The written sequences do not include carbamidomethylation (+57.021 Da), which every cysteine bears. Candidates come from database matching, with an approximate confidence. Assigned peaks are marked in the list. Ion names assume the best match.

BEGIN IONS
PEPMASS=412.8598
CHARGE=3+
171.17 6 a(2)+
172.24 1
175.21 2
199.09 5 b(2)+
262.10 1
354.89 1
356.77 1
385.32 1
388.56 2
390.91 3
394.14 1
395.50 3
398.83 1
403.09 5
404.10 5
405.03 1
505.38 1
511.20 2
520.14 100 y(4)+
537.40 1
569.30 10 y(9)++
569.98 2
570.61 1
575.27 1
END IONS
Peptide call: VVDCSREESR (secure, 99%)
PTMs: only the fixed ones | Formula: C47H81N17O20S | Theoretical neutral mass: 1235.5564 Da | Intensity explained: 76% | From protein: High affinity cationic amino acid transporter 1 (Slc7a1, Q09143) | Location: 18-27 | Precursor neutral mass: 1235.558 Da | Stretches of unproven order: D3-R6, E7-R10

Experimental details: The origin of the sample is Mus musculus. Recorded for this sample: strain: 4T1; material: extracellular vesicles; treatment: vehicle (cremophor); time: 72 h; medium: EV-depleted medium with 5% FBS. MS/MS acquired on LTQ Orbitrap Elite. Fragment m/z values are accurate only to about 0.5.